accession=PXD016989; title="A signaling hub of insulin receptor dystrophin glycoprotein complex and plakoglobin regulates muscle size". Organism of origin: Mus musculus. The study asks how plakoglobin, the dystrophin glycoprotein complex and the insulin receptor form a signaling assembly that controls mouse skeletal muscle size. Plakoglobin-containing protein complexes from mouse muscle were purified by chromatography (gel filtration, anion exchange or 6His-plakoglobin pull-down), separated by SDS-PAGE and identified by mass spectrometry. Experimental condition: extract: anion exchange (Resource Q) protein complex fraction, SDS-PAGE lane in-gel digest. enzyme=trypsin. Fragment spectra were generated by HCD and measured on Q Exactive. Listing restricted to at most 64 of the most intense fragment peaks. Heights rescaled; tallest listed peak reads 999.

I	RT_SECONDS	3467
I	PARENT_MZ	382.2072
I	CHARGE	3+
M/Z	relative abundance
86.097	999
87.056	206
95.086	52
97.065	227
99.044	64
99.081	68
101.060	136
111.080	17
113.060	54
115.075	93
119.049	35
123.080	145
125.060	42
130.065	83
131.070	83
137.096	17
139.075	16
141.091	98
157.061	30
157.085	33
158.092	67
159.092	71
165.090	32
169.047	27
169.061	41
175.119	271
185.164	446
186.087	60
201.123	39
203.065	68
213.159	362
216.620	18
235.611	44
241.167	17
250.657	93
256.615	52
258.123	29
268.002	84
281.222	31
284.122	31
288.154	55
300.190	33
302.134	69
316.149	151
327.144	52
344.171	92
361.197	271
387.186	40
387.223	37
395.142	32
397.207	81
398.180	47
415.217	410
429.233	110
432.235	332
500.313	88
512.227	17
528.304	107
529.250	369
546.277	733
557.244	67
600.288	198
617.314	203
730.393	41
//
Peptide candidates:
1) LVSDIANAWR: 99%
PTMs: none
Calculated monoisotopic mass: 1143.6037 Da
Mass error: -3.4 ppm
Matched intensity: 72%
Backbone bonds with an ion: 8 of 9
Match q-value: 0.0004
Protein match: Alpha-actinin-3 (Actn3, O88990)
Location: 373-382
Order not fixed by the main ion series: L1-V2
Peak annotations:
  86.097 imm. L/I
  87.056 imm. N
  158.092 y1-NH3
  159.092 imm. W
  175.119 y1
  185.164 a2
  186.087 int. AN
  203.065 int. SD
  213.159 b2
  216.620 y3²⁺
  258.123 int. AW
  284.122 int. VSD-H2O
  300.190 b3
  302.134 int. VSD
  316.149 int. SDI
  344.171 y2-NH3
  361.197 y2
  387.186 int. SDIA
  387.223 a4
  397.207 b4-H2O
  415.217 b4
  432.235 y3
  528.304 b5
  529.250 y4-NH3
  546.277 y4
  600.288 y5-NH3
  617.314 y5
  730.393 y6